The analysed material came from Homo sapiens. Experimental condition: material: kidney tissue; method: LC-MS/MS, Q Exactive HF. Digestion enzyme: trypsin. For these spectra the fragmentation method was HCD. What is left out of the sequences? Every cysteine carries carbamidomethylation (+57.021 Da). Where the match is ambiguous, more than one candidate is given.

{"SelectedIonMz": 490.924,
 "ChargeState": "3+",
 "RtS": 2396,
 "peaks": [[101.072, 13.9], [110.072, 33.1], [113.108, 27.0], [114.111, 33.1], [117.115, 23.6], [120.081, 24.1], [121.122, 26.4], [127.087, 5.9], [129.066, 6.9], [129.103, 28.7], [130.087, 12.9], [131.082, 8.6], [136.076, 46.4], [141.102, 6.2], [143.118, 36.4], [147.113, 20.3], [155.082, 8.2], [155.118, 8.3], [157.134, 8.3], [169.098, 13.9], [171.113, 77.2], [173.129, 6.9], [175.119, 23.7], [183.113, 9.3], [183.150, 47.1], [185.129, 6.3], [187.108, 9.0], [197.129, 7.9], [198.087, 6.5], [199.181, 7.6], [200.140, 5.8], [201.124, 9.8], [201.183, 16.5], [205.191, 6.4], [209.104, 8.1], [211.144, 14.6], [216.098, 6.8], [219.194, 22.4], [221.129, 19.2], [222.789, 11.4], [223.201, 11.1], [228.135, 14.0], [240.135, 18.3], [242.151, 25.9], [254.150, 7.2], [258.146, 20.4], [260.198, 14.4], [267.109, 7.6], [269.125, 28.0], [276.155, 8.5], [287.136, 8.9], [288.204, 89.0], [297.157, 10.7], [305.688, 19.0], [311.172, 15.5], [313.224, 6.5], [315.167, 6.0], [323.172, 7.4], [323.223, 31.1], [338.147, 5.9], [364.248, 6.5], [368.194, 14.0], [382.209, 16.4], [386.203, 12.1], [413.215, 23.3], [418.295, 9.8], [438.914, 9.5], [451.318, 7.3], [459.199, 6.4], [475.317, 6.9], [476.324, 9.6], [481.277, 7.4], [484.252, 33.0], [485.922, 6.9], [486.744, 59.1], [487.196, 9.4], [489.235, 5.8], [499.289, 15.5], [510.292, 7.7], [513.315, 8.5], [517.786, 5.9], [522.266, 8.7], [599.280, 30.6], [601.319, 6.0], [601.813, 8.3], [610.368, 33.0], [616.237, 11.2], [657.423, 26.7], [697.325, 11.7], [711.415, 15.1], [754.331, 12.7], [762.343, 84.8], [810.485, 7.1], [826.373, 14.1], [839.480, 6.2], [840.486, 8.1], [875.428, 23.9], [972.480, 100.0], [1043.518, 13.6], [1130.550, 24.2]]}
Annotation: 110.072 is immonium H, 129.103 is y1-H2O, 130.087 is y1-NH3, 136.076 is immonium Y, 143.118 is a2, 147.113 is y1, 171.113 is b2, 228.135 is int GAV, 242.151 is b3, 258.146 is y2-H2O, 276.155 is y2, 315.167 is int GAVS, 338.147 is int AHE, 413.215 is y3, 481.277 is b6-H2O, 484.252 is y4, 486.744 is y8^2+, 487.196 is int YN[Deamidated]AH, 489.235 is int PIYN[Deamidated], 499.289 is b6, 522.266 is y9^2+, 599.280 is y5, 762.343 is y6, 875.428 is y7, 972.480 is y8, 1043.518 is y9, 1130.550 is y10
Proposed peptide: IGAVSAPIYN[Deamidated]AHEK, confident
Modifications: deamidation on N10 | Theoretical neutral mass: 1469.7514 Da | Protein match: von Willebrand factor A domain-containing protein 8 (VWA8, A3KMH1) | Protein positions: 733-746 | Species: Homo sapiens | Observed mass: 1469.750 Da | Residues whose order the peaks leave open: I1-G2